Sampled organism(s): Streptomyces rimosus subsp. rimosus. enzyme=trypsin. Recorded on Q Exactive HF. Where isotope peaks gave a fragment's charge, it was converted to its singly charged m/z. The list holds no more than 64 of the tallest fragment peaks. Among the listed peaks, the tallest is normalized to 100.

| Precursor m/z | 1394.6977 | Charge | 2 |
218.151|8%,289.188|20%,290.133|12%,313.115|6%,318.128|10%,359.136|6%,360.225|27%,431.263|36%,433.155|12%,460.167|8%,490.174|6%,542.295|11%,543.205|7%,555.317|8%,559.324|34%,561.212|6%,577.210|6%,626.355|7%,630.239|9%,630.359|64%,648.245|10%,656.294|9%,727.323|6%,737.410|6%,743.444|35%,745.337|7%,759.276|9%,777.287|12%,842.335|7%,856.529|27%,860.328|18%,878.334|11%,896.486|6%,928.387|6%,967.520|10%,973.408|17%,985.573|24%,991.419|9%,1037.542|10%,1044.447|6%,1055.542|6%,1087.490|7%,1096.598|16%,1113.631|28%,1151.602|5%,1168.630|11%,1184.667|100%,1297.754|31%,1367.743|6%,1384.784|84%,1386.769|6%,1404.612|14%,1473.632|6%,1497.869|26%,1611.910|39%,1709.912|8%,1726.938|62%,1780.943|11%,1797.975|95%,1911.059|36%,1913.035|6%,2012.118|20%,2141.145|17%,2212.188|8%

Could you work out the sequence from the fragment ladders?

Precursor: m/z 1394.6977; charge: 2+; neutral mass: 2787.381 Da.

y ions read from the C-terminal end; the starting point is water plus a proton (19.018):
y2 218.151: +199.133 = maybe A + K; order not shown
y3 289.188: +71.037 = A
y4 360.225: +71.037 = A
y5 431.263: +71.038 = A
y6 559.324: +128.061 = Q
y7 630.359: +71.035 = A
y8 743.444: +113.085 = L/I
y9 856.529: +113.085 = L/I
y10 985.573: +129.044 = E
y11 1113.631: +128.058 = Q
y12 1184.667: +71.036 = A
y13 1297.754: +113.087 = L/I
y14 1384.784: +87.030 = S
y15 1497.869: +113.085 = L/I
y16 1611.910: +114.041 = N
y17 1726.938: +115.028 = D
y18 1797.975: +71.037 = A
y19 1911.059: +113.084 = L/I
y20 2012.118: +101.059 = T
y21 2141.145: +129.027 = E
y22 2212.188: +71.043 = A
Remainder from the last y ion to MH+: 576.20 = an open gap

The b series goes from the N-terminus, and its starting value is a proton (1.007):
b2 318.128: +317.121 = maybe M + W; order not shown
b3 433.155: +115.027 = D
b4 490.174: +57.019 = G
b5 577.210: +87.036 = S
b6 648.245: +71.035 = A
b7 777.287: +129.042 = E
b8 878.334: +101.047 = T
b9 991.419: +113.085 = L/I
b(n) 1404.612: +413.193 = an open gap

That gives <317.121>DGSAETLADNLSLAQELLAQAAA<199.133>; these steps do not settle the rest. L stands for leucine or isoleucine, which have the same mass.

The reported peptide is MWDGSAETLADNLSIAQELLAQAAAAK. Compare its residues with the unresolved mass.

317.121: MW, 317.120 by calculation
199.133: AK, 199.132 by calculation
Its calculated mass is 2787.375 Da, and the precursor gives 2787.381.

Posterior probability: 0.99
Fragment assignments:
ion	m/z
y2	218.151
y3	289.188
y4	360.225
y5	431.263
y6	559.324
y7	630.359
y8	743.444
y9	856.529
y10	985.573
y11	1113.631
y12	1184.667
y13	1297.754
y14	1384.784
y15	1497.869
y16	1611.910
y17	1726.938
y18	1797.975
y19	1911.059
y20	2012.118
y21	2141.145
y22	2212.188
b2	318.128
b3	433.155
b4	490.174
b5	577.210
b6	648.245
b7	777.287
b8	878.334
b9	991.419
b13	1404.612
y6-NH3	542.295
y11-NH3	1096.598
y17-NH3	1709.912
y18-NH3	1780.943
b6-H2O	630.239
b7-H2O	759.276
b8-H2O	860.328
b9-H2O	973.408
b10-H2O	1044.447
b14-H2O	1473.632
a2	290.133
internal WDG	359.136